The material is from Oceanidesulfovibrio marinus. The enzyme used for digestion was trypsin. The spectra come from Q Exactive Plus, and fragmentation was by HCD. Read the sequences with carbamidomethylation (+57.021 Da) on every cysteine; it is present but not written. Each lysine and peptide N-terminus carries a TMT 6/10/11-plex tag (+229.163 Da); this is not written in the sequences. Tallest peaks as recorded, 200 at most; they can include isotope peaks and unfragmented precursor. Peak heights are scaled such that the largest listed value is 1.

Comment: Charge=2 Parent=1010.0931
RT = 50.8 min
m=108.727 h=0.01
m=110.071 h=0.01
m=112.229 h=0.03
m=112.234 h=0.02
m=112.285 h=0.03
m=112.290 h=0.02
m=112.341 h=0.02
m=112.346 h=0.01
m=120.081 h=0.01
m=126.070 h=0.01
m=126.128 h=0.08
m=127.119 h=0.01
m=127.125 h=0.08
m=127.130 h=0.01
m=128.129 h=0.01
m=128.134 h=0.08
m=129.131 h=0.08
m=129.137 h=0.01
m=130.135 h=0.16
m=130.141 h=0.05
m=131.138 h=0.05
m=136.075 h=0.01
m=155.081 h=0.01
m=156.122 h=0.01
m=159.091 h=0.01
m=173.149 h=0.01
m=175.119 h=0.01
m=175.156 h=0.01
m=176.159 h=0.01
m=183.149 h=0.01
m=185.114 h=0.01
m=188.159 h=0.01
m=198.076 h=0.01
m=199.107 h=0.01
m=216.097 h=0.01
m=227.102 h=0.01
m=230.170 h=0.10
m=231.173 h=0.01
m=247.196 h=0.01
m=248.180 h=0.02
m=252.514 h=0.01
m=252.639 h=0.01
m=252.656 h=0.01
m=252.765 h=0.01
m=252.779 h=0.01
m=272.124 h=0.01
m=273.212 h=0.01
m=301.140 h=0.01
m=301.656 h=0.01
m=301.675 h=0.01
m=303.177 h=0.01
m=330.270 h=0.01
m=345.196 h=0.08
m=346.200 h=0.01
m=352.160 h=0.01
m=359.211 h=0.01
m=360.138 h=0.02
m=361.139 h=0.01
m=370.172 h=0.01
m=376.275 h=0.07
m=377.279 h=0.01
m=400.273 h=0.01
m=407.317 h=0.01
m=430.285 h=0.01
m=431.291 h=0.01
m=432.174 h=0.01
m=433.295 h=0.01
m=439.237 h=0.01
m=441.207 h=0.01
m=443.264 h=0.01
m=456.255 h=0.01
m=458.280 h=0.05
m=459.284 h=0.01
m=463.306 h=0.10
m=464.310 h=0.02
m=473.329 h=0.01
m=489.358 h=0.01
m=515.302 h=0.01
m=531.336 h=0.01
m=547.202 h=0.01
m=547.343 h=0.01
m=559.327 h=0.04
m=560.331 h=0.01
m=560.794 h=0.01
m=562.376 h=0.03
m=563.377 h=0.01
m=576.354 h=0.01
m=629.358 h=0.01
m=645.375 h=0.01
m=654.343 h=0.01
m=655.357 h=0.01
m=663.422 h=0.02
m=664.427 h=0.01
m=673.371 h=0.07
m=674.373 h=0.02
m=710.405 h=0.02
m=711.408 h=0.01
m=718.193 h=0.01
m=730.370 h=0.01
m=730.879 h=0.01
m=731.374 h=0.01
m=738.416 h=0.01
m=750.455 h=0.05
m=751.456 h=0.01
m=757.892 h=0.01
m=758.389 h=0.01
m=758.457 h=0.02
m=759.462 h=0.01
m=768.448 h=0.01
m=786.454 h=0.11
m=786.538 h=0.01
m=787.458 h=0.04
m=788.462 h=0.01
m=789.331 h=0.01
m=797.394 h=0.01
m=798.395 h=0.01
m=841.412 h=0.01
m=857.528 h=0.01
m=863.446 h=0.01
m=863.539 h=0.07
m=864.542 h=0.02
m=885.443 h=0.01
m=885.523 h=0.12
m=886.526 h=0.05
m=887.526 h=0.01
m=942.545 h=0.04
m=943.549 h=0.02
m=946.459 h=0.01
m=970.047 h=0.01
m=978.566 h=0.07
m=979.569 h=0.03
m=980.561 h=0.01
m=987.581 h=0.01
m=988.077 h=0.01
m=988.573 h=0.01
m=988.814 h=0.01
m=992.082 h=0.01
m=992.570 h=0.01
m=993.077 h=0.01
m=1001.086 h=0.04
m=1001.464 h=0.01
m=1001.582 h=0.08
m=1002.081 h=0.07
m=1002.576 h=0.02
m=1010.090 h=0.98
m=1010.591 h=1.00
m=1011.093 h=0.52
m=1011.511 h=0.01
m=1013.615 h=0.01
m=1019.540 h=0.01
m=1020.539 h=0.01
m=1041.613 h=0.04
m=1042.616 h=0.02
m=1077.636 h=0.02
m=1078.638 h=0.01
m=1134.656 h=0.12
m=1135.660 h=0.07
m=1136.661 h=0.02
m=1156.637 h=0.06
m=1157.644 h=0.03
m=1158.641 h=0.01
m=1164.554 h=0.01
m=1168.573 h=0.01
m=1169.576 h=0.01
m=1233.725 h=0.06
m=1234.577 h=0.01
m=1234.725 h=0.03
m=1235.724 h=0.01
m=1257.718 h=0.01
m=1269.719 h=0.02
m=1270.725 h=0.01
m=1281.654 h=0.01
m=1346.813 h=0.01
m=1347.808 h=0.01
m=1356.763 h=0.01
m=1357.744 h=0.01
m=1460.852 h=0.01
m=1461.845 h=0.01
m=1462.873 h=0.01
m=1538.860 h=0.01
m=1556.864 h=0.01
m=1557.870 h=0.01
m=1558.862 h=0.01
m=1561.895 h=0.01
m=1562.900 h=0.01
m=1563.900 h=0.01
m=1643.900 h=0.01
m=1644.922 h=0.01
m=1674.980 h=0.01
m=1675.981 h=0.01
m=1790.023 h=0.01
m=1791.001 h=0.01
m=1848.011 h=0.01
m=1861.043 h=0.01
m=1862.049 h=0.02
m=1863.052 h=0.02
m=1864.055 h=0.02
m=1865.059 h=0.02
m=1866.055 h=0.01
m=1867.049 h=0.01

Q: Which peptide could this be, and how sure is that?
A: DLTNLVGVDISTVSK 0.99

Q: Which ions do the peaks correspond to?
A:
126.128 → reporter
127.119 → reporter
127.125 → reporter
127.130 → reporter
128.129 → reporter
128.134 → reporter
129.131 → reporter
129.137 → reporter
130.135 → reporter
130.141 → reporter
131.138 → reporter
216.097 → internal TN
230.170 → whole tag
231.173 → whole tag 13C
272.124 → internal GVD
345.196 → b1
346.200 → b1 13C
376.275 → y1
377.279 → y1 13C
430.285 → a2
431.291 → a2 13C
458.280 → b2
459.284 → b2 13C
463.306 → y2
464.310 → y2 13C
531.336 → a3
559.327 → b3
560.331 → b3 13C
562.376 → y3
563.377 → y3 13C
645.375 → a4
655.357 → b4-H2O
663.422 → y4
664.427 → y4 13C
673.371 → b4
674.373 → b4 13C
750.455 → y5
751.456 → y5 13C
758.457 → a5
759.462 → a5 13C
768.448 → b5-H2O
786.454 → b5
787.458 → b5 13C
788.462 → b5 13C2
857.528 → a6
863.539 → y6
864.542 → y6 13C
885.523 → b6
886.526 → b6 13C
887.526 → b6 13C2
942.545 → b7
943.549 → b7 13C
978.566 → y7
979.569 → y7 13C
1001.086 → precursor-H2O++
1001.582 → precursor-NH3++
1002.081 → precursor-NH3++ 13C
1002.576 → precursor-NH3++ 13C2
1010.090 → precursor++
1010.591 → precursor++ 13C
1011.093 → precursor++ 13C2
1013.615 → a8
1041.613 → b8
1042.616 → b8 13C
1077.636 → y8
1078.638 → y8 13C
1134.656 → y9
1135.660 → y9 13C
1136.661 → y9 13C2
1156.637 → b9
1157.644 → b9 13C
1158.641 → b9 13C2
1233.725 → y10
1234.725 → y10 13C
1235.724 → y10 13C2
1269.719 → b10
1270.725 → b10 13C
1346.813 → y11
1347.808 → y11 13C
1356.763 → b11
1460.852 → y12
1461.845 → y12 13C
1538.860 → b13-H2O
1556.864 → b13
1557.870 → b13 13C
1558.862 → b13 13C2
1561.895 → y13
1562.900 → y13 13C
1563.900 → y13 13C2
1643.900 → b14
1674.980 → y14
1675.981 → y14 13C